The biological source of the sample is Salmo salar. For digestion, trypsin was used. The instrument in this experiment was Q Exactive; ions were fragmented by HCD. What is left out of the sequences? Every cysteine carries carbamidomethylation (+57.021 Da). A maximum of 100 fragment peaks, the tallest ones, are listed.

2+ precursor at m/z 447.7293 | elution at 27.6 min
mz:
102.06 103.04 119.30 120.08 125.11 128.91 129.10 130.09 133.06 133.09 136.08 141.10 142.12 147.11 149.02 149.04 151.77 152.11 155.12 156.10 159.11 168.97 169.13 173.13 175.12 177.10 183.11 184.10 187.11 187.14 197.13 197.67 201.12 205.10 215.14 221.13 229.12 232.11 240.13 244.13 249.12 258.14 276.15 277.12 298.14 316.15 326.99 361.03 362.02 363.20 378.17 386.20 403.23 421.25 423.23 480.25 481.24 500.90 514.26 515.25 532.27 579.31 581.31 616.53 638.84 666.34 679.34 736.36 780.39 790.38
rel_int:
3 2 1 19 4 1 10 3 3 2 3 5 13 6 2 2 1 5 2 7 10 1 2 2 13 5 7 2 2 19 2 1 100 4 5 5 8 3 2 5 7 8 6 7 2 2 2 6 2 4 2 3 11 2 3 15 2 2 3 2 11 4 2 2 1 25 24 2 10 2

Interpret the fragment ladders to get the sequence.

The precursor's neutral mass is 893.444 Da, given m/z 447.7293 and charge 2+.

We read the y series from the C-terminus, starting from water plus a proton (19.018):
y1 147.11: +128.09 = K
y2 276.15: +129.04 = E
y3 423.23: +147.08 = F
y4 480.25: +57.02 = G
y5 579.31: +99.06 = V
y6 666.34: +87.03 = S
Last y ion to whole peptide (MH+): 228.11 = perhaps D + L/I, or E + V, or M + P (order unknown)

The b series goes from the N-terminus, and its starting value is a proton (1.007):
b2 229.12: +228.11 = perhaps D + L/I, or E + V, or M + P (order unknown)
b3 316.15: +87.03 = S

Sequence with mass gaps: [228.11 Da]SVGFEK.

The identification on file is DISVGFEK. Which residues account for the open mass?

228.11 = DI (calculated 228.111)
Calculated mass 893.449 Da; observed 893.444 Da.

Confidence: probable, 90%
Annotated peaks: 102.06 E immonium, 120.08 F immonium, 129.10 y1-H2O, 130.09 y1-NH3, 147.11 y1, 159.11 int SV-CO, 177.10 int GF-CO, 187.11 int SV, 201.12 a2, 205.10 int GF, 229.12 b2, 232.11 y4-NH3²⁺, 244.13 int SVG, 249.12 int FE-CO, 258.14 y2-H2O, 276.15 y2, 277.12 int FE, 298.14 b3-H2O, 316.15 b3, 423.23 y3, 480.25 y4, 579.31 y5, 666.34 y6
Likely also present: LTFEVER, 2+, precursor 447.24. Ions: 175.12 y1, 215.14 b2, 403.23 y3, 532.27 y4, 679.34 y5, 780.39 y6